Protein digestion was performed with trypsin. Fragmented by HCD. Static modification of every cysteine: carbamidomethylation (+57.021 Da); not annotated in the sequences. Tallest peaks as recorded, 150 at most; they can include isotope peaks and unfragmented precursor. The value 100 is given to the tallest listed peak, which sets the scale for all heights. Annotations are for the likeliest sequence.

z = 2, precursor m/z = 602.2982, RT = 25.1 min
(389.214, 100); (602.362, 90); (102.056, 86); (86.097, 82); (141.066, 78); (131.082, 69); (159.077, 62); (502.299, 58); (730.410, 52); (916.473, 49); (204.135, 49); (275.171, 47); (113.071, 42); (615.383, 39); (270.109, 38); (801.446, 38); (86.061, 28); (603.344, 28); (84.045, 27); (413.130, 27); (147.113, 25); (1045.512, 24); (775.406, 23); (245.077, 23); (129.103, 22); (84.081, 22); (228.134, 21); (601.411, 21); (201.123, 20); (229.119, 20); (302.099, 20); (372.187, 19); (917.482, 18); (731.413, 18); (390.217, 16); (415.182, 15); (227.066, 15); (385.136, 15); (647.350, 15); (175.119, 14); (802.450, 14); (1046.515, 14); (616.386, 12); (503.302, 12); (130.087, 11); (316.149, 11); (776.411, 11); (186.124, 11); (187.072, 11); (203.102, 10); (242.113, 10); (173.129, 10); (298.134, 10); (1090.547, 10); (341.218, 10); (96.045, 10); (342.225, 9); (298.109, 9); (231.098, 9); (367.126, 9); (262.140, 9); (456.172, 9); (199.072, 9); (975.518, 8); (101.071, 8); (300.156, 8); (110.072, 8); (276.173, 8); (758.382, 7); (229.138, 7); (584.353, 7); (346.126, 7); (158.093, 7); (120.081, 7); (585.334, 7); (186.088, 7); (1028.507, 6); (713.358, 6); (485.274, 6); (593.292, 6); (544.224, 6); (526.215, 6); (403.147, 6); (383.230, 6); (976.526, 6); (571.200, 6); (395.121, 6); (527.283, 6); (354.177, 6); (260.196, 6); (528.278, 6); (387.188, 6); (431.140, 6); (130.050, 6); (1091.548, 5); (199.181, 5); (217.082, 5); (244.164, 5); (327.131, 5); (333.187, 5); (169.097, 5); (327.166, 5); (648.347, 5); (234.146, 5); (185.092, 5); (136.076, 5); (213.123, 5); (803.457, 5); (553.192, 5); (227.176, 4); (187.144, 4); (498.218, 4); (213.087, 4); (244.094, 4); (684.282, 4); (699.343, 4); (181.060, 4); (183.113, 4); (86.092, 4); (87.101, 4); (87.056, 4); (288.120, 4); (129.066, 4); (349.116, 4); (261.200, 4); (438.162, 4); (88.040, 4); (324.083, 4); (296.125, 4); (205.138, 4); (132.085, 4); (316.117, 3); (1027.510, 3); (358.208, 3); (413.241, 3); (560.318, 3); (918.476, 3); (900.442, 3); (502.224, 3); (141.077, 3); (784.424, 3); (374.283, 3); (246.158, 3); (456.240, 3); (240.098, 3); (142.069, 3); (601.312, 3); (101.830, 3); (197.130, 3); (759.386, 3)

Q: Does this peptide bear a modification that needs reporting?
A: No, none to report.

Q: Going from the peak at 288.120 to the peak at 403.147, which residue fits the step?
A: Delta = 115.027; match: aspartate (D) (residue mass 115.027).

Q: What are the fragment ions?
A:
m/z 147.113: y_1
m/z 204.135: y_2
m/z 275.171: y_3
m/z 389.214: y_4
m/z 502.299: y_5
m/z 615.383: y_6
m/z 730.410: y_7
m/z 801.446: y_8
m/z 916.473: y_9
m/z 1045.512: y_10
m/z 159.077: b_2
m/z 288.120: b_3
m/z 403.147: b_4
m/z 129.103: y_1-H2O
m/z 130.087: y_1-NH3
m/z 186.124: y_2-H2O
m/z 372.187: y_4-NH3
m/z 485.274: y_5-NH3
m/z 784.424: y_8-NH3
m/z 1027.510: y_10-H2O
m/z 141.066: b_2-H2O
m/z 270.109: b_3-H2O
m/z 385.136: b_4-H2O
m/z 456.172: b_5-H2O
m/z 571.200: b_6-H2O
m/z 684.282: b_7-H2O
m/z 131.082: a_2
m/z 593.292: p-H2O(2+)
m/z 101.071: int AG-CO
m/z 129.066: int AG
m/z 158.093: int NA-CO
m/z 186.088: int NA
m/z 187.072: int DA
m/z 199.181: int LI-CO
m/z 201.123: int DL-CO
m/z 203.102: int TE-CO
m/z 213.087: int TE-H2O
m/z 217.082: int ED-CO
m/z 227.066: int ED-H2O
m/z 227.176: int LI
m/z 228.134: int IN
m/z 229.119: int DL
m/z 231.098: int TE
m/z 245.077: int ED
m/z 300.156: int ADL
m/z 302.099: int DAD
m/z 316.117: int EDA
m/z 341.218: int LIN
m/z 346.126: int TED
m/z 413.241: int ADLI
m/z 415.182: int DADL
m/z 431.140: int EDAD
m/z 84.045: E-H2O immonium
m/z 84.081: K-NH3 immonium
m/z 86.097: L/I immonium
m/z 87.056: N immonium
m/z 88.040: D immonium
m/z 102.056: E immonium
m/z 87.101: L/I immonium+i
m/z 132.085: a_2+i
m/z 142.069: b_2-H2O+i
m/z 205.138: y_2+i
m/z 229.138: int IN+i
m/z 276.173: y_3+i
m/z 390.217: y_4+i
m/z 503.302: y_5+i
m/z 616.386: y_6+i
m/z 731.413: y_7+i
m/z 802.450: y_8+i
m/z 803.457: y_8+2i
m/z 917.482: y_9+i
m/z 1046.515: y_10+i

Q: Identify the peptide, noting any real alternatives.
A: {"GTEDADLINAGK": 0.99}

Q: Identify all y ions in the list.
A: y1, y2, y3, y4, y5, y6, y7, y8, y9 and y10.